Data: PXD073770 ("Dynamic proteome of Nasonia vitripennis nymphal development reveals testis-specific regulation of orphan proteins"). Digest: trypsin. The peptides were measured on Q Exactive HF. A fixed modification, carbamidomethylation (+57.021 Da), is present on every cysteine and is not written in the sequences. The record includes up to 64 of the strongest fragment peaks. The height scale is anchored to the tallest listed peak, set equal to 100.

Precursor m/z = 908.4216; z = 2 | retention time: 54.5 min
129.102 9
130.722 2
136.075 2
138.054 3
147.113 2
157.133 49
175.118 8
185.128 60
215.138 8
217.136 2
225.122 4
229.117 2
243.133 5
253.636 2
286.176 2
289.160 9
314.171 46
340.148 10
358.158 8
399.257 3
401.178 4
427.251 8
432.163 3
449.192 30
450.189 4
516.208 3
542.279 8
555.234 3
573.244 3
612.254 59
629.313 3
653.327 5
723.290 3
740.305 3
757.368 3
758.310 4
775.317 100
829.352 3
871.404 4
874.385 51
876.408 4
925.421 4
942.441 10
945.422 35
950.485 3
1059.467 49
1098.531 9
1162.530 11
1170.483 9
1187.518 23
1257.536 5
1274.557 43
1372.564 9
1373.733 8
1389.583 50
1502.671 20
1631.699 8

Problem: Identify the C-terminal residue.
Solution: Arginine (R)

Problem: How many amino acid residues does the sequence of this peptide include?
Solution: 15 residues.

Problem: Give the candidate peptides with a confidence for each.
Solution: AIELDSQNAVYYCNR [near certain, 99%]

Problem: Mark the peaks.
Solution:
175.12	y1
289.16	y2
449.19	y3
612.25	y4
775.32	y5
874.39	y6
945.42	y7
1059.47	y8
1187.52	y9
1274.56	y10
1389.58	y11
1502.67	y12
1631.70	y13
185.13	b2
314.17	b3
427.25	b4
542.28	b5
629.31	b6
757.37	b7
871.40	b8
942.44	b9
432.16	y3-NH3
1170.48	y9-NH3
1257.54	y10-NH3
1372.56	y11-NH3
925.42	b9-NH3
157.13	a2
286.18	a3
399.26	a4
215.14	int. IE-CO
225.12	int. IE-H2O
229.12	int. LD
243.13	int. IE
340.15	int. ELD-H2O
358.16	int. ELD
401.18	int. SQNA
136.08	Y immonium

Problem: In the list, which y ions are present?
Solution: y1, y2, y3, y4, y5, y6, y7, y8, y9, y10, y11, y12 and y13.

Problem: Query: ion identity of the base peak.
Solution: The peak at m/z 775.317 is assigned to y5, which represents the last 5 residues (YYCNR), charge 1+.

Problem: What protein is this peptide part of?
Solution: SGTA homodimerisation domain-containing protein (A0A7M7R4I9), residues 105 to 119.